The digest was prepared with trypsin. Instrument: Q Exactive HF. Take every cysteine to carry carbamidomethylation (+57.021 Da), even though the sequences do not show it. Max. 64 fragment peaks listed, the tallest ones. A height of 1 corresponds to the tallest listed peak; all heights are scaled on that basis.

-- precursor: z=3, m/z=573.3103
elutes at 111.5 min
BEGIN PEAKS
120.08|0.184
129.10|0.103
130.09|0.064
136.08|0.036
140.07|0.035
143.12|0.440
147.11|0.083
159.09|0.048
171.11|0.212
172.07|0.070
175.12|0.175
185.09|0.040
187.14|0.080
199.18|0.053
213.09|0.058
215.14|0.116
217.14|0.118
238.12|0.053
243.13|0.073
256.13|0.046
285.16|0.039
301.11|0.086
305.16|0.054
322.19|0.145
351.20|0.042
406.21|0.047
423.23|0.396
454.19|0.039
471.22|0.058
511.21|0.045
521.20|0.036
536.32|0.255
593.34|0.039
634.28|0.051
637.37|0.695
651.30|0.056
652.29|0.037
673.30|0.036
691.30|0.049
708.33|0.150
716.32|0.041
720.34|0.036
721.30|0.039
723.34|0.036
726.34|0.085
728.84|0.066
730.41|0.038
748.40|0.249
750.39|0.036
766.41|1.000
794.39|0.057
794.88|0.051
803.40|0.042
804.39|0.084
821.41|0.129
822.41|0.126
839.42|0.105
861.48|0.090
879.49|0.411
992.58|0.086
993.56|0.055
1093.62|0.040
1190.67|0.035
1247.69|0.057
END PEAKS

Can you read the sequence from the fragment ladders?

The uncharged mass of the precursor at m/z 573.3103 (3+) is 1716.909 Da.

y series, C-terminal end first, starting from the mass of water plus a proton (19.018):
y1 175.12: +156.10 = R
y2 322.19: +147.07 = F
y3 423.23: +101.04 = T
y4 536.32: +113.09 = L/I
y5 637.37: +101.05 = T
y6 766.41: +129.04 = E
y7 879.49: +113.08 = L/I
y8 992.58: +113.09 = L/I
y9 1093.62: +101.04 = T
y10 1190.67: +97.05 = P
y11 1247.69: +57.02 = G
What is left from the last y ion to MH+: 470.23 = an open gap

From the N-terminus, the b series, with one proton (1.007) as its origin:
b2 171.11: +170.10 = perhaps A + V, or G + L/I (order unknown)
b3 285.16: +114.05 = N
b? 471.22: +186.06 = perhaps W, or A + D, or E + G (order unknown)
b? 726.34: +255.12 = an open gap
b? 839.42: +113.08 = L/I

Putting the steps together: [170.10 Da]N[186.06 Da]GPTLLETLTFR. This is not a full sequence. Each L may be isoleucine.

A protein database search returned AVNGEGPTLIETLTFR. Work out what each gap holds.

170.10 = AV (calculated 170.106)
186.06 = GE (calculated 186.064)
Total: 1716.905 Da calculated, 1716.909 Da from the precursor.

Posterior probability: 99%
Fragment ions: 120.08 = immonium F; 143.12 = a2; 171.11 = b2; 172.07 = int NG; 175.12 = y1; 187.14 = int TL-28; 215.14 = int TL; 238.12 = int GPT-18; 243.13 = int IE; 256.13 = int GPT; 285.16 = b3; 301.11 = int NGE; 305.16 = y2-17; 322.19 = y2; 406.21 = y3-17; 423.23 = y3; 454.19 = b5-17; 471.22 = b5; 511.21 = b6-17; 536.32 = y4; 637.37 = y5; 708.33 = b8-18; 726.34 = b8; 748.40 = y6-18; 766.41 = y6; 821.41 = b9-18; 839.42 = b9; 861.48 = y7-18; 879.49 = y7; 992.58 = y8; 1093.62 = y9; 1190.67 = y10; 1247.69 = y11